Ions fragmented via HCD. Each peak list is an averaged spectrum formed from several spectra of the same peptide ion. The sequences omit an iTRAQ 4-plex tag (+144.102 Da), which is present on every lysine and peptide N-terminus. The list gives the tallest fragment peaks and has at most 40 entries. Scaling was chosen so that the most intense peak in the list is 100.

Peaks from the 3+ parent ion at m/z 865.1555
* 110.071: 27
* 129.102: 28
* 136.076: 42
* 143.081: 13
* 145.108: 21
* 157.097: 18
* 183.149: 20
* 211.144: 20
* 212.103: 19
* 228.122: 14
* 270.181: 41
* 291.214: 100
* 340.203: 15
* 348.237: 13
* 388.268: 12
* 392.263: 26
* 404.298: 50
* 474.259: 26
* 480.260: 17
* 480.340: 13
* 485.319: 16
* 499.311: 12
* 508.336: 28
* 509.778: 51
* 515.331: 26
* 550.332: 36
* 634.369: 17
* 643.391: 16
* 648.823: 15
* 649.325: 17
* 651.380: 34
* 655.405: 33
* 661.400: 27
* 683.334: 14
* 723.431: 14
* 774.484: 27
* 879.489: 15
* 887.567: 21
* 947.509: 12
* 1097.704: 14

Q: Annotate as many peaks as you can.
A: {"291.214": "y1", "404.298": "y2", "661.400": "y4", "774.484": "y5", "887.567": "y6", "1097.704": "y8", "508.336": "b3", "655.405": "b4", "947.509": "b6", "474.259": "b6^2", "509.778": "b7^2", "648.823": "b9^2", "515.331": "y3-NH3", "643.391": "y4-H2O", "879.489": "y14-H2O^2", "683.334": "b10-H2O^2", "480.340": "a3", "183.149": "int(LP-CO)", "211.144": "int(LP)", "110.071": "imm H", "136.076": "imm Y", "145.108": "tag ion", "649.325": "b9^2 13C"}

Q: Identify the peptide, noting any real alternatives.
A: LIHFYEAYDSLPLLIEQLK
How sure: firm, 99%

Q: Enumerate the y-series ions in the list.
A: y1, y2, y4, y5, y6 and y8.

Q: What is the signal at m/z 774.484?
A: m/z 774.484: y5, the last 5 residues (IEQLK), charge 1+.

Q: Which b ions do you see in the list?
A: b3, b4, b6, b7 and b9.